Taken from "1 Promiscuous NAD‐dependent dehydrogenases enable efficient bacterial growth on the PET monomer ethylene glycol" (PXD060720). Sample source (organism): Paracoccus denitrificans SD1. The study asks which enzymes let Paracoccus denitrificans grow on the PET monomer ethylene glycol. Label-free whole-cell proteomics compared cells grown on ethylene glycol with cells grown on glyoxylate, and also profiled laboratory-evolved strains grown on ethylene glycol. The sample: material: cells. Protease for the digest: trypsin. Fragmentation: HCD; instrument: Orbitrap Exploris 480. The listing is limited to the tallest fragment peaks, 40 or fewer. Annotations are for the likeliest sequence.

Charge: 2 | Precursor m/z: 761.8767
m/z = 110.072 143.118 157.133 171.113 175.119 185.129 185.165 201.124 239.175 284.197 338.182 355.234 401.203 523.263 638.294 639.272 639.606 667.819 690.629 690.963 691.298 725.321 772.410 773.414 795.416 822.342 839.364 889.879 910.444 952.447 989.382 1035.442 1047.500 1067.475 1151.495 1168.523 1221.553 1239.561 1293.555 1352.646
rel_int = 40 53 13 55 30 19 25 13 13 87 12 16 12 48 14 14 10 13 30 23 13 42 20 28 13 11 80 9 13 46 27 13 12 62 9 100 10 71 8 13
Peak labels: a2 at 143.118 | internal LA-CO at 157.133 | b2 at 171.113 | y1 at 175.119 | internal LA at 185.129 | b3 at 284.197 | y2 at 338.182 | b4 at 355.234 | internal LATD at 401.203 | y4 at 523.263 | y5 at 638.294 | y12-H2O(2+) at 667.819 | y6 at 725.321 | y7-NH3 at 822.342 | y7 at 839.364 | y8 at 952.447 | y9 at 1067.475 | y10-NH3 at 1151.495 | y10 at 1168.523 | y11-H2O at 1221.553 | y11 at 1239.561 | y12 at 1352.646
Plausible peptides:
* GILATDLNSDGQYR	secure, 99%
PTMs: none; Error: -2.3 ppm; Explained intensity: 72%; Bond coverage: 11 of 13; Source protein: Beta-ketoacyl-[acyl-carrier-protein] synthase III (fabH, A1B364); Observed mass: 1521.739 Da